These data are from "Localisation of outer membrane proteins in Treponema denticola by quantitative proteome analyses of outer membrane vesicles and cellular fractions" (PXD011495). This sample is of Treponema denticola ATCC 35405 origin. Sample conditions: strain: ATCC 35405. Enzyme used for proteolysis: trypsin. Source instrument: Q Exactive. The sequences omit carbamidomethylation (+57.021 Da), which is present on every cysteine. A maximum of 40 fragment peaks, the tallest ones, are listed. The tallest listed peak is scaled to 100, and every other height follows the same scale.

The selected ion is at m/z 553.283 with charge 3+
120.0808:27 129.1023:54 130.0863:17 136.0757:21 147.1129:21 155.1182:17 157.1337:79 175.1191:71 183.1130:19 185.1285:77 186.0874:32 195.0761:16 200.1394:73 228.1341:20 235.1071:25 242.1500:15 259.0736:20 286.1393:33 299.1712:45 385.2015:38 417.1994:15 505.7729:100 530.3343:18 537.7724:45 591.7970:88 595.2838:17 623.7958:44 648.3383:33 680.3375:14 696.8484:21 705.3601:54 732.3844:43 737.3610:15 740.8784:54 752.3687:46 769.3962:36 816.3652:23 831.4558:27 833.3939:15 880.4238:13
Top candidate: IANIGDIQPEEM[Oxidation]RR, probability 0.99
Calculated monoisotopic mass: 1656.8254 Da | Bond coverage: 7 of 13 | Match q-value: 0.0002 | Taxon: Treponema denticola
Assignments: 505.7729 [y8-64^2+] | 591.7970 [y10-64^2+] | 157.1337 [a2] | 185.1285 [b2] | 175.1191 [y1] | 705.3601 [y12-64^2+] | 299.1712 [b3] | 537.7724 [y8^2+] | 623.7958 [y10^2+] | 385.2015 [y6-64^2+] | 769.3962 [y6-64] | 286.1393 [IGD internal] | 648.3383 [y11-64^2+] | 816.3652 [y6-17] | 595.2838 [y9^2+] | 417.1994 [y6^2+] | 737.3610 [y12^2+] | 833.3939 [y6] | 680.3375 [y11^2+]